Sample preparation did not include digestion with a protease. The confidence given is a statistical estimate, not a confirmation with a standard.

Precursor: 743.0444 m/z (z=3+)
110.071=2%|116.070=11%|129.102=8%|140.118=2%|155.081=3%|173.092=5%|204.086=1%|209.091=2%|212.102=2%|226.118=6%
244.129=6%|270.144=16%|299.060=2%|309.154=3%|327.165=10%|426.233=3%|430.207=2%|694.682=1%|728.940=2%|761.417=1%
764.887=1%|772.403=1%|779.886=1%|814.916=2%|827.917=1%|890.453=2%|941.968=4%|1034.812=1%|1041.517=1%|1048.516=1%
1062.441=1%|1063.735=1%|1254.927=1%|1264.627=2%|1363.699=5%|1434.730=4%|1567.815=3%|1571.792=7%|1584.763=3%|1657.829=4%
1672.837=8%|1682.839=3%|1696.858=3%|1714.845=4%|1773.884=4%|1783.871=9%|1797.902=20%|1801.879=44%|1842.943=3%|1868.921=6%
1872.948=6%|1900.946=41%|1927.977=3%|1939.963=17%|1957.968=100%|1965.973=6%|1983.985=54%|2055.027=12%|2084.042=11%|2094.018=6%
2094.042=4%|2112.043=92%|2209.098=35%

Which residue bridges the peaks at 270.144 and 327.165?
The separation is 57.021, consistent with glycine (G) at residue mass 57.021.

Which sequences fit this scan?
DKWTEYRITAVAHTEVGPGP
Assignment confidence: 0.99

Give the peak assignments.
* 1957.968 = b17+
* 2112.043 = b19+
* 1983.985 = y18+
* 1801.879 = b15+
* 1900.946 = b16+
* 1797.902 = y17+
* 1939.963 = b17-H2O+
* 270.144 = y3+
* 2055.027 = b18+
* 116.070 = y1+
* 2084.042 = a19+
* 327.165 = y4+
* 1783.871 = b15-H2O+
* 1672.837 = b14+
* 1571.792 = b13+
* 1872.948 = a16+
* 226.118 = b2-H2O+
* 244.129 = b2+
* 1965.973 = y18-H2O+
* 1363.699 = b11+
* 173.092 = y2+
* 1434.730 = b12+
* 1773.884 = a15+
* 2094.042 = b19-H2O+
* 941.968 = b16-H2O++
* 1567.815 = y15+
* 1696.858 = y16+
* 309.154 = y4-H2O+
* 155.081 = y2-H2O+
* 426.233 = y5+
* 430.207 = b3+
* 1264.627 = b10+
* 212.102 = int. GPG
* 890.453 = y17-H2O++
* 110.071 = Imm-H
* 827.917 = b14-H2O++

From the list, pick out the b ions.
b2, b3, b10, b11, b12, b13, b14, b15, b16, b17, b18 and b19.

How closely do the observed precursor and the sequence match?
Compared with the calculated m/z (743.0429), the error amounts to +2.0 ppm.